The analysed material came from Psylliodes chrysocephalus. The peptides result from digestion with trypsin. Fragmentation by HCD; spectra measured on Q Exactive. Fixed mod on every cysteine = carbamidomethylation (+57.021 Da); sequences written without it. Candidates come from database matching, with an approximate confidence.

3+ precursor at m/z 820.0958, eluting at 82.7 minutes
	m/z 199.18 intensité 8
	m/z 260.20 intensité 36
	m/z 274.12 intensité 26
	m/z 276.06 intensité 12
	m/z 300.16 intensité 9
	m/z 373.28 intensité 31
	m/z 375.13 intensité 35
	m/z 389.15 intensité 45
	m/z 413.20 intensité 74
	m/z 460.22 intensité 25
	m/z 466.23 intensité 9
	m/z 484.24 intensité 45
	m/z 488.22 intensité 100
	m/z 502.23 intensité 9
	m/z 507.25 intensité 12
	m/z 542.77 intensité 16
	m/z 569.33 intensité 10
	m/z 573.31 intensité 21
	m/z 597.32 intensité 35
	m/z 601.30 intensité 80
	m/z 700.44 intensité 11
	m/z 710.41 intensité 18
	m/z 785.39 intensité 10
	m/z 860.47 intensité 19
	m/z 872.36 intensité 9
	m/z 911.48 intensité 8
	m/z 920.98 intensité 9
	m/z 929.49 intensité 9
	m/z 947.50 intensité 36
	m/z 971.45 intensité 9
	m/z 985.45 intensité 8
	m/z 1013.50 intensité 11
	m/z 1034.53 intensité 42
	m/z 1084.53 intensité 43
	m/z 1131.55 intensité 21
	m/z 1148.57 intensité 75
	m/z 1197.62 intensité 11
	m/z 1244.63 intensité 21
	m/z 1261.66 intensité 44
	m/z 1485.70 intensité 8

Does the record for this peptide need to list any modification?
None.

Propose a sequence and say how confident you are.
ICDVIPSLDAILNSSCNNVILK [99%]

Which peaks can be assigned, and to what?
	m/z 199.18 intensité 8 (n/a)
	m/z 260.20 intensité 36 (y2)
	m/z 274.12 intensité 26 (b2)
	m/z 276.06 intensité 12 (internal-CD)
	m/z 300.16 intensité 9 (internal-LDA)
	m/z 373.28 intensité 31 (y3)
	m/z 375.13 intensité 35 (internal-CDV)
	m/z 389.15 intensité 45 (b3)
	m/z 413.20 intensité 74 (internal-PSLD)
	m/z 460.22 intensité 25 (a4)
	m/z 466.23 intensité 9 (n/a)
	m/z 484.24 intensité 45 (internal-PSLDA)
	m/z 488.22 intensité 100 (b4)
	m/z 502.23 intensité 9 (n/a)
	m/z 507.25 intensité 12 (n/a)
	m/z 542.77 intensité 16 (n/a)
	m/z 569.33 intensité 10 (n/a)
	m/z 573.31 intensité 21 (a5)
	m/z 597.32 intensité 35 (internal-PSLDAI)
	m/z 601.30 intensité 80 (b5)
	m/z 700.44 intensité 11 (y6)
	m/z 710.41 intensité 18 (n/a)
	m/z 785.39 intensité 10 (b7)
	m/z 860.47 intensité 19 (y7)
	m/z 872.36 intensité 9 (n/a)
	m/z 911.48 intensité 8 (n/a)
	m/z 920.98 intensité 9 (y17-NH3++)
	m/z 929.49 intensité 9 (y17++)
	m/z 947.50 intensité 36 (y8)
	m/z 971.45 intensité 9 (n/a)
	m/z 985.45 intensité 8 (n/a)
	m/z 1013.50 intensité 11 (b9)
	m/z 1034.53 intensité 42 (y9)
	m/z 1084.53 intensité 43 (b10)
	m/z 1131.55 intensité 21 (y10-NH3)
	m/z 1148.57 intensité 75 (y10)
	m/z 1197.62 intensité 11 (b11)
	m/z 1244.63 intensité 21 (y11-NH3)
	m/z 1261.66 intensité 44 (y11)
	m/z 1485.70 intensité 8 (n/a)

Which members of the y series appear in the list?
y2, y3, y6, y7, y8, y9, y10, y11 and y17.

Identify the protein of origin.
Uncharacterized protein (PSYICH_LOCUS14928, A0A9P0GMS7), residues 1816 to 1837.

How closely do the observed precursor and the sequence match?
m/z (calc) = 820.0942; error = +2.0 ppm.

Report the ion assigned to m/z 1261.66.
The ion observed at m/z 1261.66 is y11. It represents the last 11 residues (LNSSCNNVILK), charge 1+.